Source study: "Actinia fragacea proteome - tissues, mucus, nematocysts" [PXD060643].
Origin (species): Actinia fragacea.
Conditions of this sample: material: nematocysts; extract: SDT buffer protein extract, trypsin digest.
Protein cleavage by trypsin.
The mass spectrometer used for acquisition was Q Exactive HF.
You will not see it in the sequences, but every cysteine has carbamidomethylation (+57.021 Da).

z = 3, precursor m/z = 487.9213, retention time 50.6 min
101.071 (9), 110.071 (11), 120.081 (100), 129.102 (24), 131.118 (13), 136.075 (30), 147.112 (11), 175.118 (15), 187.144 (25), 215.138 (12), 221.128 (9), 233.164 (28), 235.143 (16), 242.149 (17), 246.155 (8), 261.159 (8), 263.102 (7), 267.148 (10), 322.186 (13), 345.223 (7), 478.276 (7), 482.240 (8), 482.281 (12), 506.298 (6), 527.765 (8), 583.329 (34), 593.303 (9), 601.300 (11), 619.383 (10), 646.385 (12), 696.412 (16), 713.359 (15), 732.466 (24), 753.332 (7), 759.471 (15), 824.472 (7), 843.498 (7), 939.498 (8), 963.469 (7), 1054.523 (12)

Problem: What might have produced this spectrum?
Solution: IFFDDQITHVAR (confident)

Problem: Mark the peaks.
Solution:
m/z 120.081: immonium F
m/z 583.329: y(5)
m/z 233.164: a(2)
m/z 187.144: internal-IT-CO
m/z 242.149: internal-QI
m/z 696.412: y(6)
m/z 175.118: y(1)
m/z 1054.523: y(9)
m/z 215.138: internal-IT
m/z 482.281: y(4)
m/z 601.300: y(10)++
m/z 110.071: immonium H
m/z 101.071: immonium Q
m/z 246.155: y(2)
m/z 261.159: b(2)
m/z 482.240: p-NH3+++
m/z 939.498: y(8)
m/z 527.765: y(9)++
m/z 263.102: internal-FD
m/z 824.472: y(7)
m/z 345.223: y(3)

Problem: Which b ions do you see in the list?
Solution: b2.

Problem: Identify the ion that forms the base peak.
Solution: The peak at m/z 120.081 belongs to immonium F, i.e. the immonium ion of phenylalanine.

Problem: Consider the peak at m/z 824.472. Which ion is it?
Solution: m/z 824.472 is due to y(7), that is, the last 7 residues (QITHVAR), charge 1+.

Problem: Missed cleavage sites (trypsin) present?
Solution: Zero missed sites.